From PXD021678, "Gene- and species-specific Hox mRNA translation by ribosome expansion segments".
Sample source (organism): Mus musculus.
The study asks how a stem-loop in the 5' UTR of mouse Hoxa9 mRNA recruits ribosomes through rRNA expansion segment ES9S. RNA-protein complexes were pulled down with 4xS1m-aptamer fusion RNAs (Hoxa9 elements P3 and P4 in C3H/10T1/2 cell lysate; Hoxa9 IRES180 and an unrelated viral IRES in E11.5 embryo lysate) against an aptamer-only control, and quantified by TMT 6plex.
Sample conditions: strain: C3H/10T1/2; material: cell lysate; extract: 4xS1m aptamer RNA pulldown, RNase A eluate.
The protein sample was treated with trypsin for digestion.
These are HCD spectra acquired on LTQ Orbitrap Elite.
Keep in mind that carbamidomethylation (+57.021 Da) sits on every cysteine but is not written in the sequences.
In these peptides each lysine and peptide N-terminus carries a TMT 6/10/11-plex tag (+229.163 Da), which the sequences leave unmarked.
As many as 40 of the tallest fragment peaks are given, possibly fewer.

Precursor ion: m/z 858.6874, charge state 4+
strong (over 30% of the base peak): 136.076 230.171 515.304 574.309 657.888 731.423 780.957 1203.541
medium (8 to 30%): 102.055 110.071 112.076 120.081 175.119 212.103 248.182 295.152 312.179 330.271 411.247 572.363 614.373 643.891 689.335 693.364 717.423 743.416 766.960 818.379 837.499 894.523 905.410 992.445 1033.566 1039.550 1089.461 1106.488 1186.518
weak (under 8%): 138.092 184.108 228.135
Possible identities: {"GLDVEDVKFVINYDYPNSSEDYVHR": 0.99}
PTMs: only the fixed ones
Formula: C149[13C]8H233N35[15N]2O49
Monoisotopic mass: 3430.7087 Da
Matched intensity: 86%
Bonds covered: 19 of 24
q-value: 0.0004
Source protein: Probable ATP-dependent RNA helicase DDX17 (Ddx17, Q501J6)
Residues: 402-426
Species: Mus musculus
Neutral mass: 3430.720 Da
Marked peaks: E immonium = 102.06, H immonium = 110.07, F immonium = 120.08, Y immonium = 136.08, y1 = 175.12, internal PN-CO = 184.11, internal PN = 212.10, internal IN = 228.14, whole tag = 230.17, y2-NH3 = 295.15, y2 = 312.18, y3 = 411.25, b3 = 515.30, internal DVK = 572.36, y4 = 574.31, b4 = 614.37, b8²⁺ = 657.89, y5 = 689.34, b9²⁺ = 731.42, b5 = 743.42, b10²⁺ = 780.96, y6 = 818.38, b11²⁺ = 837.50, b12²⁺ = 894.52, y7 = 905.41, y8 = 992.45, b14²⁺ = 1033.57, y9-NH3 = 1089.46, y9 = 1106.49, y10-NH3 = 1186.52, y10 = 1203.54